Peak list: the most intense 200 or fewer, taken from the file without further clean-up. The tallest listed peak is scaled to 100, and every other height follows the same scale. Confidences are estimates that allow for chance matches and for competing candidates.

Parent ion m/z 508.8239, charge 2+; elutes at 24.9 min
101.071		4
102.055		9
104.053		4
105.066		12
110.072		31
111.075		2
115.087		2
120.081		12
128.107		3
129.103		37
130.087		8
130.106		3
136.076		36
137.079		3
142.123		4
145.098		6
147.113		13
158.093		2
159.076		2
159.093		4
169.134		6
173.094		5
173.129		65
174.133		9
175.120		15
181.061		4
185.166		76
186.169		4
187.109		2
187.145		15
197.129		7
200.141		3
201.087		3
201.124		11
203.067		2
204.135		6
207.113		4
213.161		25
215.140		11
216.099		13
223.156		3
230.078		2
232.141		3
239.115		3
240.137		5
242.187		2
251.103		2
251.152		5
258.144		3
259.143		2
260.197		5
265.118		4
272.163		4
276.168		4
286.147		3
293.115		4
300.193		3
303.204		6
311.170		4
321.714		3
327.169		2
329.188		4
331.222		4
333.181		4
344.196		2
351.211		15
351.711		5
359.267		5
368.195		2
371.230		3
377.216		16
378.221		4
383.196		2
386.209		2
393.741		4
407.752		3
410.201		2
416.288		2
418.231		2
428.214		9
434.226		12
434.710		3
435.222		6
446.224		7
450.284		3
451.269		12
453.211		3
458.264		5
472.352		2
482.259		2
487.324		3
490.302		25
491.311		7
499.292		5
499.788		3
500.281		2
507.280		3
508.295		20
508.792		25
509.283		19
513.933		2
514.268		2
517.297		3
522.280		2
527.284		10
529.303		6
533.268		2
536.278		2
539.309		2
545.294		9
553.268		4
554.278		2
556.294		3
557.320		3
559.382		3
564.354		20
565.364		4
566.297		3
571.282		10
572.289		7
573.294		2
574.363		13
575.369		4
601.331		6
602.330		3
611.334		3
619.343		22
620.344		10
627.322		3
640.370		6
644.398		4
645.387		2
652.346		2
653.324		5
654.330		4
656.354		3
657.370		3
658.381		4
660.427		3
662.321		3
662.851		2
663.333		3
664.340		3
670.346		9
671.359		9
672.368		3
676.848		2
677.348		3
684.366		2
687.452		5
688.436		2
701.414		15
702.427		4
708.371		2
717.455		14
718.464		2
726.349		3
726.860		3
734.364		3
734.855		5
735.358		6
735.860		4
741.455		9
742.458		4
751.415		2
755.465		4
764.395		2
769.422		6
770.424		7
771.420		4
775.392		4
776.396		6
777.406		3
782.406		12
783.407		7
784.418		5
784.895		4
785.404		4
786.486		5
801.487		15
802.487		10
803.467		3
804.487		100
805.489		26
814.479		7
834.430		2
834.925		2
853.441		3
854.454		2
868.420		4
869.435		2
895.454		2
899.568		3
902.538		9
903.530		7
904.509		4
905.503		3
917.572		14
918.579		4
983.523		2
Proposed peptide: VLSGTSLVLK
Confidence in the match: 99%
PTMs: none
Formula: C46H85N11O14
Theoretical neutral mass: 1015.6277 Da
Precursor mass error: +5.4 ppm
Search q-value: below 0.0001
From protein: Iron-sulfur cluster-binding protein (DVU_2544, Q728Q9)
Protein positions: 243-252
Measured neutral mass: 1015.633 Da
Order not shown by the fragments: none
Ion assignments: y1-H2O = 129.103, y1-NH3 = 130.087, y1-H2O iso1 = 130.106, y1 = 147.113, a2 = 185.166, a2 iso1 = 186.169, b2 = 213.161, LSG-H2O internal = 240.137, y2-H2O = 242.187, LSG internal = 258.144, y2 = 260.197, b3 = 300.193, y6-H2O++ = 321.714, y3 = 359.267, y8-H2O++ = 393.741, y9-H2O++ = 450.284, b5 = 458.264, y4 = 472.352, b6-H2O = 527.284, b6 = 545.294, y5 = 559.382, b7-H2O = 640.370, b7 = 658.381, y6 = 660.427, y7 = 717.455, y7 iso1 = 718.464, y8 = 804.487, y8 iso1 = 805.489, y9-H2O = 899.568, y9 = 917.572, y9 iso1 = 918.579
Probable second peptide in the scan: DSLHLYLR (2+, m/z 508.78): y1 = 175.120, b2 = 203.067, y3 = 451.269, b4 = 453.211, y4 = 564.354, b5 = 566.297, y5 = 701.414

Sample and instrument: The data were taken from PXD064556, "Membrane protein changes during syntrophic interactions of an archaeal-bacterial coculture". Species in the dataset: Nitratidesulfovibrio vulgaris str. Hildenborough and Methanococcus maripaludis S2. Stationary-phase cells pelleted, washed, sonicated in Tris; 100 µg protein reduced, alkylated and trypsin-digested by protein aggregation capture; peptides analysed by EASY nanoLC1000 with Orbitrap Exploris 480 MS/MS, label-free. The sample: material: whole cells; medium: CCMA medium, anaerobic, 37 °C; time: stationary phase. The protease used was trypsin. MS instrument: Orbitrap Exploris 480 | fragmentation: HCD.